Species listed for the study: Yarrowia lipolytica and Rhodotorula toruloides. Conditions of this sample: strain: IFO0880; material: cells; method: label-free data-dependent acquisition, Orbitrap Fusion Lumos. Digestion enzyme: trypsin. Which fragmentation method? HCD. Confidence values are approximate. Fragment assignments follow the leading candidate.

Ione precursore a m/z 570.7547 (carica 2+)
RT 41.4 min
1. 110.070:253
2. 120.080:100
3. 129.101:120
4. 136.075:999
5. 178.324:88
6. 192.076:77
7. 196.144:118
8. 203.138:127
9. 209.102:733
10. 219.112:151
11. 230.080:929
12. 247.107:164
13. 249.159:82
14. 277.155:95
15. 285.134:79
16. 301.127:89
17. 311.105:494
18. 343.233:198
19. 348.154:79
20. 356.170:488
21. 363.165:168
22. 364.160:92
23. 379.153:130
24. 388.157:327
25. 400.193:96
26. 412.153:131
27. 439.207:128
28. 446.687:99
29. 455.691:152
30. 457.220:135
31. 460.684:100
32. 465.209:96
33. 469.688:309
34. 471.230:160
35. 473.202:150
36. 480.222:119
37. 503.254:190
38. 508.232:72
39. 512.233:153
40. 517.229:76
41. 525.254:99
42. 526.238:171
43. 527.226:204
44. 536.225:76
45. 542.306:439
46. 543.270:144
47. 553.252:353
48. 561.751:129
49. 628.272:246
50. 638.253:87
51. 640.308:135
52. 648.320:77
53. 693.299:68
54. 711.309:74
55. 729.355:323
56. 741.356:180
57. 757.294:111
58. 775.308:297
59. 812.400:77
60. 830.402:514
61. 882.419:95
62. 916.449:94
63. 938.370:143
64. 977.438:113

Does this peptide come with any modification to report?
Yes, modified as follows: oxidation on M2.

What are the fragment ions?
203.138 [y2+ +LA]; 729.355 [y6+]; 830.402 [y7+ +T]; 977.438 [y8+ +M(+15.99)]; 311.105 [b2+ +YM(+15.99)]; 412.153 [b3+ +T]; 638.253 [b5+ +PE]; 775.308 [b6+ +H]; 388.157 [b6++]; 938.370 [b7+ +Y]; 469.688 [b7++]; 812.400 [y7-H2O+]; 480.222 [y8-H2O++]; 247.107 [b2-CH4SO+]; 348.154 [b3-CH4SO+]; 711.309 [b6-CH4SO+]; 757.294 [b6-H2O+]; 379.153 [b6-H2O++]; 460.684 [b7-H2O++]; 517.229 [b8-H2O++]; 561.751 [parent-H2O++]; 249.159 [YL-CO internal]; 277.155 [YL internal]; 301.127 [HY internal]; 364.160 [PEH internal]; 465.209 [TPEH internal]; 527.226 [PEHY internal]; 640.308 [PEHYL internal]; 110.070 [H immonium]; 136.075 [Y immonium]

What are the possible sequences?
YM(+15.99)TPEHYLA, 0.99

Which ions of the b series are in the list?
b2, b3, b5, b6 and b7.

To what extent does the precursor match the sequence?
The theoretical m/z is 570.7551, which gives an error of -0.8 ppm.

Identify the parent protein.
Putative cystathionine gamma-synthase (FGENESH: predicted gene_16.105, A0A0K3CQE2, Rhodotorula toruloides), residues 651 to 659 (shared; other genes: 1).

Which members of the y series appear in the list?
y2, y6, y7 and y8.